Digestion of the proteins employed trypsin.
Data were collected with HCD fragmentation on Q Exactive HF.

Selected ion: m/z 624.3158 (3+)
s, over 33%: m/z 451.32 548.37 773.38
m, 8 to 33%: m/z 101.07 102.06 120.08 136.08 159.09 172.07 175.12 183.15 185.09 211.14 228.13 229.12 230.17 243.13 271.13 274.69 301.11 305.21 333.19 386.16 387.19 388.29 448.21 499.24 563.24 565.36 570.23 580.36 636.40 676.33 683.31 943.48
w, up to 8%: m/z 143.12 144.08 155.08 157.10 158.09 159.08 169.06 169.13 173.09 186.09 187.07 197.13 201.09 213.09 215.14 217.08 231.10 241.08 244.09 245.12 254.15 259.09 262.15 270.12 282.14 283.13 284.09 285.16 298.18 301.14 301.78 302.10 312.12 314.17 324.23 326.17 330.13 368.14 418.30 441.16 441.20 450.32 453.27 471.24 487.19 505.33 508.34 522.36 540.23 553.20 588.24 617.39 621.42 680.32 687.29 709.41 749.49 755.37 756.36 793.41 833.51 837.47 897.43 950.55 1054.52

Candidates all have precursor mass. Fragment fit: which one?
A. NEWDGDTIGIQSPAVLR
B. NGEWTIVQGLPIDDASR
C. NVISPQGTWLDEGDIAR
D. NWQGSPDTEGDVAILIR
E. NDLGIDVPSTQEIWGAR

Candidate B.

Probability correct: 0.99
Matched peaks:
101.07,immonium Q
102.06,immonium E
144.08,a2
158.09,y1-NH3
159.09,immonium W
172.07,b2
175.12,y1
245.12,y2-NH3
262.15,y2
284.09,b3-NH3
285.16,internal VQG
301.11,b3
302.10,internal DDA
324.23,internal LPI
326.17,internal PID
333.19,y3
387.19,y7++
441.20,internal PIDD
448.21,y4
487.19,b4
563.24,y5
570.23,b5-H2O
588.24,b5
676.33,y6
683.31,b6-H2O
755.37,y7-H2O
756.36,y7-NH3
773.38,y7
943.48,y9
1054.52,y10-NH3